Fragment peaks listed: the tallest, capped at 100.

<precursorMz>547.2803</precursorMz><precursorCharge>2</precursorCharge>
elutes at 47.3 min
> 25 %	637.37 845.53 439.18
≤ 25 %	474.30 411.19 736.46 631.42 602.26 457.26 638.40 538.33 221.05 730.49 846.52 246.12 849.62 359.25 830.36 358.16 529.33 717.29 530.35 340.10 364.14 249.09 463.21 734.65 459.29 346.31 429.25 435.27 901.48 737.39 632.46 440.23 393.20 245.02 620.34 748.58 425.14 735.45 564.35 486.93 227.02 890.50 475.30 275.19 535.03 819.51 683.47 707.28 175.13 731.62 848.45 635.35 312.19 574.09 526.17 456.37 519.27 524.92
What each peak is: 246.12 = y2 | 340.10 = b3-H2O | 358.16 = b3 | 359.25 = y3 | 429.25 = a4 | 439.18 = b4-H2O | 457.26 = b4 | 474.30 = y4 | 475.30 = y4+i | 538.33 = precursor-H2O²⁺ | 602.26 = b5-H2O | 637.37 = y5 | 638.40 = y5+i | 717.29 = b6-H2O | 736.46 = y6 | 737.39 = y6+i | 830.36 = b7-H2O | 849.62 = y7 | 901.48 = b8-H2O
Likeliest peptide: EDLVYDIAR
Estimated confidence: firm, 99%
Alternative assignments: none
Modifications: none | Molecular formula: C48H76N12O17 | Observed mass: 1092.546 Da | Residues the ladder does not order: E1-D2, A8-R9

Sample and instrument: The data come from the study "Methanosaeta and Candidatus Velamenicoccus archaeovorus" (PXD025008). Experimental condition: run type: fraction series; organism: Methanosaeta and Candidatus Velamenicoccus archaeovorus (enrichment culture); material: cells; medium: methanogenic medium with limonene as carbon source; fraction: gel slice 01. Protein digestion was performed with trypsin. Recorded with CID fragmentation (instrument: LTQ Orbitrap Velos). Fragment tolerance: 0.5 m/z.